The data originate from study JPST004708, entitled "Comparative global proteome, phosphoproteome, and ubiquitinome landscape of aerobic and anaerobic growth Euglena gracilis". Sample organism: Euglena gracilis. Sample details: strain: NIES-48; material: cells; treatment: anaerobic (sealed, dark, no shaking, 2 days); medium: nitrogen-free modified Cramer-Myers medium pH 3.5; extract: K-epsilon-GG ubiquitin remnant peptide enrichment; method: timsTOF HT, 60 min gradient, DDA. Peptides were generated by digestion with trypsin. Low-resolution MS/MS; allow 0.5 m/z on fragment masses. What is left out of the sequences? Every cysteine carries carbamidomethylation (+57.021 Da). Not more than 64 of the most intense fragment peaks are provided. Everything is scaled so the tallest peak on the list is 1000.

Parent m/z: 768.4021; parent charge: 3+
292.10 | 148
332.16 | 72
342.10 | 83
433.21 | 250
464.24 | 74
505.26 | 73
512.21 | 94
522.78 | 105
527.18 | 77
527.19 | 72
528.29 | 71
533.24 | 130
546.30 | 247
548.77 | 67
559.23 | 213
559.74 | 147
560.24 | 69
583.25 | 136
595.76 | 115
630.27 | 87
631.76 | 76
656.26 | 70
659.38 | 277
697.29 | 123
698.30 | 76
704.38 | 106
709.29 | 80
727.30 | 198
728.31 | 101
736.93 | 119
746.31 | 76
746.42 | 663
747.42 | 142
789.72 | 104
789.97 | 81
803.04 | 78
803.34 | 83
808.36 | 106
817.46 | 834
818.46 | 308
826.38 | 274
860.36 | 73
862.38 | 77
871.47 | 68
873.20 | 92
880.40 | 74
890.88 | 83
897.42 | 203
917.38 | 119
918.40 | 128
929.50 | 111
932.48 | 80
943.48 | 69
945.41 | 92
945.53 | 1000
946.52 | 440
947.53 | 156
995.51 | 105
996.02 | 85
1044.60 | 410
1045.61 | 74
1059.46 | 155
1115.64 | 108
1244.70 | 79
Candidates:
- SINPDEAVAYGAAVQASILTGQK, almost certain, 99%
Mods: none
Chemical formula: C100H163N27O35
Calculated monoisotopic mass: 2302.1805 Da
Explained intensity: 60%
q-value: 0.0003
Source protein: Heat shock protein 70 (Q6WGI4)
Protein positions: 345-367
Fragment assignments: 945.53 -> y_9 | 817.46 -> y_8 | 746.42 -> y_7 | 1044.60 -> y_10 | 818.46 -> y_8 M+1 | 659.38 -> y_6 | 826.38 -> b_8 | 433.21 -> y_4 | 546.30 -> y_5 | 559.23 -> b_11²⁺ | 897.42 -> b_9 | 727.30 -> b_7 | 747.42 -> y_7 M+1 | 1115.64 -> y_11 | 808.36 -> b_8-H2O | 704.38 -> y_14²⁺ | 995.51 -> y_20²⁺ | 522.78 -> y_10²⁺ | 728.31 -> b_7 M+1 | 630.27 -> b_13²⁺ | 709.29 -> b_7-H2O | 527.18 -> b_5 | 1045.61 -> y_10 M+1 | 332.16 -> y_3 | 656.26 -> b_6